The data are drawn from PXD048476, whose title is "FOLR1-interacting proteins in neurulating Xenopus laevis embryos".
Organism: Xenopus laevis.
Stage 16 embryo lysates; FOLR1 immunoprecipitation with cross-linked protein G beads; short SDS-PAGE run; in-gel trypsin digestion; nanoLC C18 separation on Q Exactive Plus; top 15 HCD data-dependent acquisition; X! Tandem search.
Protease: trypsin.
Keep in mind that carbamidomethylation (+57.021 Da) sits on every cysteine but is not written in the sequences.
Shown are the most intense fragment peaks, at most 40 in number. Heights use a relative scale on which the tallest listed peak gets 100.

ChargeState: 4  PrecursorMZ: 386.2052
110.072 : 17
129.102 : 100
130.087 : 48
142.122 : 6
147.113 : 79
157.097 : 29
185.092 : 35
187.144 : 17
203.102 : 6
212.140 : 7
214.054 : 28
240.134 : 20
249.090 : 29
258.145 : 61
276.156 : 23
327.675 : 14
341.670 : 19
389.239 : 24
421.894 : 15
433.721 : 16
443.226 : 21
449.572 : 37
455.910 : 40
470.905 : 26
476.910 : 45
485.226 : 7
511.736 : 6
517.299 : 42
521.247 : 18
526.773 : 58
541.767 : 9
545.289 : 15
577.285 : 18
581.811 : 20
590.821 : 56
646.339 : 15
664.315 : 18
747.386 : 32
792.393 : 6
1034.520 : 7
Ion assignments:
147.113  y1
276.156  y2
389.239  y3
517.299  y5
646.339  y6
747.386  y7
526.773  y10++
590.821  y11++
443.226  y12+++
476.910  y13+++
541.767  b10++
577.285  b11++
129.102  y1-H2O
130.087  y1-NH3
258.145  y2-H2O
433.721  y8-H2O++
1034.520  y10-H2O
581.811  y11-H2O++
187.144  a2
249.090  int. TM[+15.9949]
110.072  immonium H
Peptide: LTM[+15.9949]KPAHTEGAIEK (confidence 99%)
Formula: C66H112N18O22S
Theoretical neutral mass: 1540.7919 Da
Intensity explained: 68%
Bond coverage: 11 of 13